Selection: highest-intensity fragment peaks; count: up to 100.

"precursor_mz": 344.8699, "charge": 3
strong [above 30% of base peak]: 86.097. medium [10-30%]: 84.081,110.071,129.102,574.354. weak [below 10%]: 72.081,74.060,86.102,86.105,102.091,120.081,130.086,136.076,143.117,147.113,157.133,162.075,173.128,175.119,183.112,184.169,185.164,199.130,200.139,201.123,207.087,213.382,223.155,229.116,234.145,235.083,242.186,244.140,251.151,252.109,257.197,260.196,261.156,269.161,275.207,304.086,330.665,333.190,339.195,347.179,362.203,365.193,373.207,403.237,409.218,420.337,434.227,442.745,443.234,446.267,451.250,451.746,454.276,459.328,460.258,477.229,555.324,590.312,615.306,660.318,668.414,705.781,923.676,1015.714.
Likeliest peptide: INHLTGHLK
Certainty: 0.99
Chemical formula: C46H77N15O12
Explained intensity: 63%
Backbone bonds with an ion: 8 of 8
Fragment annotation: y1 147.11; y1++ 74.06; y2 260.20; y3++ 199.13; y4 454.28; y5 555.32; y6 668.41; y7++ 403.24; y8++ 460.26; b3 365.19; y1-H2O 129.10; y1-NH3 130.09; y2-H2O 242.19; y5-H2O++ 269.16; y8-H2O++ 451.25; y8-NH3++ 451.75; b3-H2O 347.18; a2 200.14; parent-NH3+++ 339.20; internal HL-CO 223.16; internal HL 251.15; internal NH 252.11; internal HLTG 409.22; K-NH3 immonium 84.08; L/I immonium 86.10; H immonium 110.07

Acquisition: Species sampled: Maribacter sp. MAR_2009_72. Sample details: strain: MAR_2009_72 (DSM 29384); material: cells; medium: HaHa_100V with 0.3 g/L casamino acids; treatment: galactose; dose: 2 g/L; time: harvest at OD600 0.25. Digestion was done with trypsin. Peptides were fragmented with HCD and the spectra were recorded on Q Exactive HF.